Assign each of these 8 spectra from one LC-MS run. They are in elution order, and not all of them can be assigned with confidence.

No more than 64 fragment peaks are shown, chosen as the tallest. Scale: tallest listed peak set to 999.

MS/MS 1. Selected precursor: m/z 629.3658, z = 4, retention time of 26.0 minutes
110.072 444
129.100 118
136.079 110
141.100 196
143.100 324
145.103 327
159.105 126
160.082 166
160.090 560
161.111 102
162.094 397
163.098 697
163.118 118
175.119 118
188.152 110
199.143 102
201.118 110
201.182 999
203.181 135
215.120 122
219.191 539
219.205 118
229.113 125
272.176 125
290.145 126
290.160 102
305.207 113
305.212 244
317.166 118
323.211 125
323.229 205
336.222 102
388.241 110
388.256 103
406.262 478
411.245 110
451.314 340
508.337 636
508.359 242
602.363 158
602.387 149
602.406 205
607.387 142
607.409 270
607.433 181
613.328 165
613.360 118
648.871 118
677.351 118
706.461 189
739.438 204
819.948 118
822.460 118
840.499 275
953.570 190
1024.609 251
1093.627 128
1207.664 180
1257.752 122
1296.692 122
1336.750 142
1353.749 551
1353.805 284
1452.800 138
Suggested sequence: (+304.21)-TPVHTIASNAGVEGAVVVGK(+304.21)
Confidence: firm, 99%
Precursor mass error: -3.4 ppm
Assignments: 451.31 -> y1 | 508.34 -> y2 | 607.41 -> y3 | 406.26 -> b1 | 602.39 -> b3 | 739.44 -> b4 | 840.50 -> b5 | 953.57 -> b6 | 1024.61 -> b7 | 648.87 -> b10^2 | 1353.75 -> b11 | 1452.80 -> b12 | 819.95 -> b14^2 | 1093.63 -> b8-H2O | 1207.66 -> b9-H2O | 110.07 -> imm. H | 305.21 -> cleaved tag

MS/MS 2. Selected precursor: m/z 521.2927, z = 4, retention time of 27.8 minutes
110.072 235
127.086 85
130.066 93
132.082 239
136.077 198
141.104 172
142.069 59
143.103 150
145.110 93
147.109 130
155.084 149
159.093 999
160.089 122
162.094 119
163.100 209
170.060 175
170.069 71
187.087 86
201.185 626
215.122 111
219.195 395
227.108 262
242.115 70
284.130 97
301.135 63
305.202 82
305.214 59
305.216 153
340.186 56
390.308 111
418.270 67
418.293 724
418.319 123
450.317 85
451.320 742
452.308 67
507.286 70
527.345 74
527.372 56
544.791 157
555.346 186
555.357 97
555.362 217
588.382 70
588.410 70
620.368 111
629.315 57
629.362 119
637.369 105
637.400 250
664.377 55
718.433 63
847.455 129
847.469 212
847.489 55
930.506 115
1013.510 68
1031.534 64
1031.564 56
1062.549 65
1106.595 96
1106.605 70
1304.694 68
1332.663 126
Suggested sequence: (+304.21)-IHYETTGPEIWK(+304.21)
Confidence: firm, 99%
Precursor mass error: +0.5 ppm
Assignments: 451.32 -> y1 | 637.40 -> y2 | 418.29 -> b1 | 555.36 -> b2 | 718.43 -> b3 | 847.46 -> b4 | 1106.60 -> b7 | 1332.66 -> b9 | 620.37 -> y2-NH3 | 930.51 -> b5-H2O | 1031.53 -> b6-H2O | 544.79 -> b7-H2O^2 | 390.31 -> a1 | 127.09 -> GP-CO internal | 155.08 -> GP internal | 340.19 -> PEI internal | 110.07 -> imm. H | 136.08 -> imm. Y | 159.09 -> imm. W | 305.21 -> cleaved tag

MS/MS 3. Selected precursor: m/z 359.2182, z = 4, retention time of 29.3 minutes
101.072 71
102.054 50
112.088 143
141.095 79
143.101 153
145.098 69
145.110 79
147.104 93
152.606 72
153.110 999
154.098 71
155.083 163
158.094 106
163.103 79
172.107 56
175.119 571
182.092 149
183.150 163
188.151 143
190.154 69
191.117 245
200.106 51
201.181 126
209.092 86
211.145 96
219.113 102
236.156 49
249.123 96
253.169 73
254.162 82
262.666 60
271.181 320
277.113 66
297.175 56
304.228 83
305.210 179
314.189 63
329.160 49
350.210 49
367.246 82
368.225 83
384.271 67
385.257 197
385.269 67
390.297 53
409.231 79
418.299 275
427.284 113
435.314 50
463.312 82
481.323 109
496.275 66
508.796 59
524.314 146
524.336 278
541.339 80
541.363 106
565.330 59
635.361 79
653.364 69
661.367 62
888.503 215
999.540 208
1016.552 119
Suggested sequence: (+304.21)-LQAFEPLRR
Confidence: good, 85%
Other candidates: another sequence or form (speculative, 15%)
Precursor mass error: -1.4 ppm
Assignments: 175.12 -> y1 | 541.36 -> y4 | 271.18 -> y4^2 | 409.23 -> y6^2 | 888.50 -> y7 | 1016.55 -> y8 | 418.30 -> b1 | 158.09 -> y1-NH3 | 314.19 -> y2-NH3 | 427.28 -> y3-NH3 | 524.34 -> y4-NH3 | 262.67 -> y4-NH3^2 | 653.36 -> y5-NH3 | 999.54 -> y8-NH3 | 390.30 -> a1 | 367.25 -> PLR internal | 101.07 -> imm. Q | 102.05 -> imm. E | 112.09 -> imm. R-NH3 | 305.21 -> cleaved tag

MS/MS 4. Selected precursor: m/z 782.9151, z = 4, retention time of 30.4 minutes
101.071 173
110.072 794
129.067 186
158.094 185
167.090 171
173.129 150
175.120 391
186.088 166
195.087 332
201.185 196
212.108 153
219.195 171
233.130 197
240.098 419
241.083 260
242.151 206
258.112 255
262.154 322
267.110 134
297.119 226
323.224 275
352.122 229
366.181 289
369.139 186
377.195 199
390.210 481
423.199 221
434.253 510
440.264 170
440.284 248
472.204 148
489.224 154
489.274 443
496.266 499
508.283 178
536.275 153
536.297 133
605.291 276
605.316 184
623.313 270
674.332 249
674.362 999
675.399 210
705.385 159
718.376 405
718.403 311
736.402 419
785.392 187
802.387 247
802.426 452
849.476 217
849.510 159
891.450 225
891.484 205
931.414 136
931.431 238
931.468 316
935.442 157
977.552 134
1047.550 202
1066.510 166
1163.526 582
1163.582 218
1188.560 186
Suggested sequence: (+304.21)-VEHGLSLLQPYASLQEQEQGQVQSR
Confidence: good, 85%
Other candidates: another sequence or form (speculative, 15%)
Precursor mass error: +3.4 ppm
Assignments: 175.12 -> y1 | 262.15 -> y2 | 390.21 -> y3 | 489.27 -> y4 | 674.36 -> y6 | 802.43 -> y7 | 931.47 -> y8 | 1188.56 -> y10 | 158.09 -> y1-NH3 | 785.39 -> y7-NH3 | 101.07 -> imm. Q | 110.07 -> imm. H

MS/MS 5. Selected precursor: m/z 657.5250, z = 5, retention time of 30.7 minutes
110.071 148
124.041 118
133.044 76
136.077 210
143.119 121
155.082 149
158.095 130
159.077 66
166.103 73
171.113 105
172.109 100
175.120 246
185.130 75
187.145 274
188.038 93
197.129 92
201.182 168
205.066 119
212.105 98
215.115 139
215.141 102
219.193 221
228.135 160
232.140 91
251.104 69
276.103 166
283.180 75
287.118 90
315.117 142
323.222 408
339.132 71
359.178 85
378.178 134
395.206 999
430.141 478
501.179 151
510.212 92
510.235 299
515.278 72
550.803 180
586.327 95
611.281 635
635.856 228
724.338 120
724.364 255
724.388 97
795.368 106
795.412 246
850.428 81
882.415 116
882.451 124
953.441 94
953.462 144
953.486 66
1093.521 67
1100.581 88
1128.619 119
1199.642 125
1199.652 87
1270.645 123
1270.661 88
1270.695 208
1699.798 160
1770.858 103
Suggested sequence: (+304.21)-VAGMISQHAAPGC(+57.02)DAATIAGM(+15.99)ASALTDYGR
Confidence: good, 90%
Precursor mass error: +4.5 ppm
Assignments: 175.12 -> y1 | 232.14 -> y2 | 395.21 -> y3 | 510.24 -> y4 | 611.28 -> y5 | 724.36 -> y6 | 795.41 -> y7 | 882.42 -> y8 | 953.46 -> y9 | 1128.62 -> b8 | 1199.65 -> b9 | 1270.70 -> b10 | 635.86 -> b10^2 | 1699.80 -> b14 | 850.43 -> b14^2 | 1770.86 -> b15 | 158.10 -> y1-NH3 | 215.12 -> y2-NH3 | 378.18 -> y3-NH3 | 155.08 -> PG internal | 159.08 -> AS internal | 185.13 -> IA internal | 187.15 -> TI-CO internal | 197.13 -> TI-H2O internal | 205.07 -> GM(+15.99) internal | 215.14 -> TI internal | 276.10 -> AGM(+15.99) internal | 430.14 -> PGC(+57.02)D internal | 501.18 -> PGC(+57.02)DA internal | 110.07 -> imm. H | 133.04 -> imm. C(cam) | 136.08 -> imm. Y

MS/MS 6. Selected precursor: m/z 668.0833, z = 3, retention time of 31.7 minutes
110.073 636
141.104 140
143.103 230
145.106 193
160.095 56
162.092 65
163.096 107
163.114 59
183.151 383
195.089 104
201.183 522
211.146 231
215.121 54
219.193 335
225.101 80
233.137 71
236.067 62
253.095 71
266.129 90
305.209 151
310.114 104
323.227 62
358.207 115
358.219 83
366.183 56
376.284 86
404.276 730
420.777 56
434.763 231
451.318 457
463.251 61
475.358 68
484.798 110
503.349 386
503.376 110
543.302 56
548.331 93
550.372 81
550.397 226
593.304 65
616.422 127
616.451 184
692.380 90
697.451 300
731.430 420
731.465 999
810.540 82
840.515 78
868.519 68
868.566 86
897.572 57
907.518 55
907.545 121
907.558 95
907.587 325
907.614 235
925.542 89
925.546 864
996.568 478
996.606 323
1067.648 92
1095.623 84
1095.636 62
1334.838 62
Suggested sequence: (+304.21)-VVIDHGAVPIFVK(+304.21)
Confidence: firm, 99%
Precursor mass error: +2.2 ppm
Assignments: 451.32 -> y1 | 550.40 -> y2 | 697.45 -> y3 | 810.54 -> y4 | 907.59 -> y5 | 404.28 -> b1 | 503.35 -> b2 | 616.42 -> b3 | 731.47 -> b4 | 868.52 -> b5 | 434.76 -> b5^2 | 925.54 -> b6 | 996.57 -> b7 | 1095.64 -> b8 | 548.33 -> b8^2 | 907.52 -> b6-H2O | 376.28 -> a1 | 475.36 -> a2 | 1067.65 -> a8 | 195.09 -> HG internal | 253.10 -> DH internal | 310.11 -> DHG internal | 110.07 -> imm. H

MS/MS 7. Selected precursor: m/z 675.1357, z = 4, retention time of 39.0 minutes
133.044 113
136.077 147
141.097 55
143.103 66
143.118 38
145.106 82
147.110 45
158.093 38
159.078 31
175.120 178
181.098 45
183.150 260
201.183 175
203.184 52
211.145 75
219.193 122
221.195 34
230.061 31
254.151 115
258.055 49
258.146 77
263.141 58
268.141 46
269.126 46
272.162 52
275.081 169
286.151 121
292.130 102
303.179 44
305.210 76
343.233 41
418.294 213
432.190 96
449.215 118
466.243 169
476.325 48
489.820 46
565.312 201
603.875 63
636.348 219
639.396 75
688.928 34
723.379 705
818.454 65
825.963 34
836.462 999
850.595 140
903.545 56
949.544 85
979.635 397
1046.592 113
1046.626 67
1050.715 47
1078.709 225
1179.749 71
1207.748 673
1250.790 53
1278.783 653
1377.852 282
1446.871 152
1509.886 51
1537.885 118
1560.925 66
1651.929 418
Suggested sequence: (+304.21)-LK(+304.21)EVEAVC(+57.02)NPIISAVYQR
Confidence: firm, 99%
Precursor mass error: -0.3 ppm
Assignments: 175.12 -> y1 | 303.18 -> y2 | 466.24 -> y3 | 565.31 -> y4 | 636.35 -> y5 | 723.38 -> y6 | 836.46 -> y7 | 949.54 -> y8 | 1046.59 -> y9 | 418.29 -> b1 | 850.60 -> b2 | 979.64 -> b3 | 1078.71 -> b4 | 1207.75 -> b5 | 1278.78 -> b6 | 1377.85 -> b7 | 1537.89 -> b8 | 1651.93 -> b9 | 158.09 -> y1-NH3 | 286.15 -> y2-NH3 | 449.22 -> y3-NH3 | 818.45 -> y7-H2O | 1050.72 -> a4 | 1179.75 -> a5 | 1250.79 -> a6 | 1509.89 -> a8 | 159.08 -> SA internal | 183.15 -> PI-CO internal | 211.15 -> PI internal | 254.15 -> ISA-H2O internal | 258.15 -> SAV internal | 263.14 -> VY internal | 272.16 -> ISA internal | 275.08 -> C(+57.02)N internal | 292.13 -> YQ internal | 133.04 -> imm. C(cam) | 136.08 -> imm. Y | 305.21 -> cleaved tag

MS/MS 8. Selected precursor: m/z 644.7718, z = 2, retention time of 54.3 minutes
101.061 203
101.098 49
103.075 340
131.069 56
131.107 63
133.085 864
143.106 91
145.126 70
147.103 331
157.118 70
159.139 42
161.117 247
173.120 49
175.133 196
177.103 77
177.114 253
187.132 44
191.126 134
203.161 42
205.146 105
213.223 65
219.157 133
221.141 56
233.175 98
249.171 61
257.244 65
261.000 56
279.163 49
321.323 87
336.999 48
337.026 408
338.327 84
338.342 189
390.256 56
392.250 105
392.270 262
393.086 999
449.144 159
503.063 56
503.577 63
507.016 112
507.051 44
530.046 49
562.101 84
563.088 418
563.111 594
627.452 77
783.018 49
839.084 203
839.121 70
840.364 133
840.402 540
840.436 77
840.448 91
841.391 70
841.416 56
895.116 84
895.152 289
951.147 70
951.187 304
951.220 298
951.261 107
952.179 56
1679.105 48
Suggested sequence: unidentified

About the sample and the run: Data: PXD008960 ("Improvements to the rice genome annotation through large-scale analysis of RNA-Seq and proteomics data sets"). Source organism: Oryza sativa. Re-analysis of public data from LTQ Orbitrap XL, Orbitrap Velos, TripleTOF 5600 and Q Exactive; searched with multiple engines against an RNA-Seq derived database, filtered with PEAKS PTM and BLASTp. Cleaved with trypsin.